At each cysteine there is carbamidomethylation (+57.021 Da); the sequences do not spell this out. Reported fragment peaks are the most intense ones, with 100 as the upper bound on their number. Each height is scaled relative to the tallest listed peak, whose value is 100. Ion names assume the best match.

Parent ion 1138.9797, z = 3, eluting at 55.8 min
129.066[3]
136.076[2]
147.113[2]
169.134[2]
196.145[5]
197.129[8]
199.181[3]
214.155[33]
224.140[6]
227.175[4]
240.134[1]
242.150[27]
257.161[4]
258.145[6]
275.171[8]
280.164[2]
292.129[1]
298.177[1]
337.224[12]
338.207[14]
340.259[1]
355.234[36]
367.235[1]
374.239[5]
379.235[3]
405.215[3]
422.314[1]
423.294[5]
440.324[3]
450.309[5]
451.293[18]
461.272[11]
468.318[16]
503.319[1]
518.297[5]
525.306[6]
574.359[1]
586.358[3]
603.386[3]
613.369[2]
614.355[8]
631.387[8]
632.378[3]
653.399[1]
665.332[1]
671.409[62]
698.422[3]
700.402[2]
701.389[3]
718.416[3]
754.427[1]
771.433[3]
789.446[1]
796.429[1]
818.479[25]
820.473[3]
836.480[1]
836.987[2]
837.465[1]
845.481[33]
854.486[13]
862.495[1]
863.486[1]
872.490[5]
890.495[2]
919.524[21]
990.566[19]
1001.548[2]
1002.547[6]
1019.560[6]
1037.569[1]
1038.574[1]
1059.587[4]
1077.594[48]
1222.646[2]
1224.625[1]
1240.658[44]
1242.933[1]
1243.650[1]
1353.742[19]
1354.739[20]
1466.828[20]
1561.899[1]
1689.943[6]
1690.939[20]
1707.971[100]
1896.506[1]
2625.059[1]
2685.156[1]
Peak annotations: 147.113 = y1 +K, 275.171 = y2 +Q, 374.239 = y3 +V, 461.272 = y4 +S, 574.359 = y5 +L, 671.409 = y6 +P, 818.479 = y7 +F, 919.524 = y8 +T, 990.566 = y9 +A, 1077.594 = y10 +S, 1240.658 = y11 +Y, 1353.742 = y12 +L, 1466.828 = y13 +L, 257.161 = y2-H2O, 258.145 = y2-NH3, 653.399 = y6-H2O, 1059.587 = y10-H2O, 1222.646 = y11-H2O, 1561.899 = y14-H2O, 1689.943 = b14-H2O, 199.181 = II-CO internal, 214.155 = QI-CO internal, 227.175 = II internal, 242.150 = QI internal, 280.164 = PLS-H2O internal, 298.177 = PLS internal, 340.259 = IIL internal, 355.234 = QIL internal, 468.318 = QILL internal, 503.319 = ILLY internal, 525.306 = PLSVQ internal, 136.076 = Imm-Y, 1354.739 = y12 iso1
Best match: (ac)-QIMEDIILTLPKNRQILLYSATFPLSVQK
Chance of being right: 65%
Competing matches: QIMEDIILTLPK(ac)NRQILLYSATFPLSVQK 35%
Protein match: Probable ATP-dependent RNA helicase DDX6 (DDX6, P26196); Position in protein: 258-286

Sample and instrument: The biological source of the sample is Homo sapiens. Fragmentation = HCD.